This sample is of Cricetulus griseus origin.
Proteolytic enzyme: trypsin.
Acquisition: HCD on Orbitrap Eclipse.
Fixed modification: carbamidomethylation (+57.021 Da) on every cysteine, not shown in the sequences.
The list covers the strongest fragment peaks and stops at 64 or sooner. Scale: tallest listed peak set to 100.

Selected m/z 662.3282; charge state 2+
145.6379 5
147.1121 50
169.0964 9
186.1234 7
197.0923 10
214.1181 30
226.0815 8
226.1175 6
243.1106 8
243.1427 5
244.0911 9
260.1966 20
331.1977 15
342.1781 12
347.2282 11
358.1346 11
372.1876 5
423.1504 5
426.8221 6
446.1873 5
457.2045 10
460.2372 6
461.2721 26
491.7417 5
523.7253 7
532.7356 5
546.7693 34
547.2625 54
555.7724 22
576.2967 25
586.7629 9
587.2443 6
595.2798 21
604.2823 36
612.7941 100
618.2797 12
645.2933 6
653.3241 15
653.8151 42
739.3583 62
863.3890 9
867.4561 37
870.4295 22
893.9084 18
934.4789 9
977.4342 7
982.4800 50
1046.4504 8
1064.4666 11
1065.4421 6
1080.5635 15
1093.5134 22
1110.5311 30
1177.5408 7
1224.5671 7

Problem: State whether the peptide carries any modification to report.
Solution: None.

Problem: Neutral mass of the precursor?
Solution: 1322.642 Da; that is (m/z − 1.00728) times 2.

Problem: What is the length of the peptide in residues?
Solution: It has 10 residues.

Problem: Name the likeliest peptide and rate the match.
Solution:
* FQNWMRNSLK | fairly high

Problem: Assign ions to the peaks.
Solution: y1 147.1121, y2 260.1966, y3 347.2282, y4 461.2721, b8-H2O^2 523.7253, b8^2 532.7356, precursor-H2O^2 653.3241, precursor-NH3^2 653.8151, b6 863.3890, y7 934.4789, b7 977.4342, b8-H2O 1046.4504, b8 1064.4666, b9 1177.5408

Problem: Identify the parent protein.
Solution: Cell growth-regulating nucleolar protein (Lyar, G3GWE6), residues 114 to 123.

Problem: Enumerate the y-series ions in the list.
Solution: y1, y2, y3, y4 and y7.